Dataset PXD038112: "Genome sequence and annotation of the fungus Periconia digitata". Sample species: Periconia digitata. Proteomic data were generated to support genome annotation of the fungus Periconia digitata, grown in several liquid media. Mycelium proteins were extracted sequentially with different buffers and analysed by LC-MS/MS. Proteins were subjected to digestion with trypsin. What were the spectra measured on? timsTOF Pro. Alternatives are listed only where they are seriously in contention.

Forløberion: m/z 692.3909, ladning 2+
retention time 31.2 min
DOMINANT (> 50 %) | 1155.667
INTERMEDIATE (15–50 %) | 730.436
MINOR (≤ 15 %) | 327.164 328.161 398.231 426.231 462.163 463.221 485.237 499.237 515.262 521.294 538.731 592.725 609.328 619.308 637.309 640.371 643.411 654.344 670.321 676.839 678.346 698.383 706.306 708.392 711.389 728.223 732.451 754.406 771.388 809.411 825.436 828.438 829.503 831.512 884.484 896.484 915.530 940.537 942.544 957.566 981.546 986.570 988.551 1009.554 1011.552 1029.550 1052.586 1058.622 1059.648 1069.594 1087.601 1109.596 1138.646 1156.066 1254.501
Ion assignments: y6 (643.41), y7 +S (730.44), y8 +V (829.50), y9 +Q (957.57), y10 +T (1058.62), y11 +P (1155.67), b6 (654.34), y9-NH3 (940.54), y10-NH3^2 (521.29), y11-NH3 (1138.65), b6-NH3 (637.31), int PTQ (327.16), int PTQV (426.23)
Proposed sequence: DIPTQVSLQAAIK
Assignment confidence: 99%
Monoisotopic mass: 1382.7769 Da
Mass error: -7.0 ppm
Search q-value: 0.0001
From protein: Superoxide dismutase (PDIGIT_LOCUS9213, A0A9W4UK25)
Position in protein: 89-101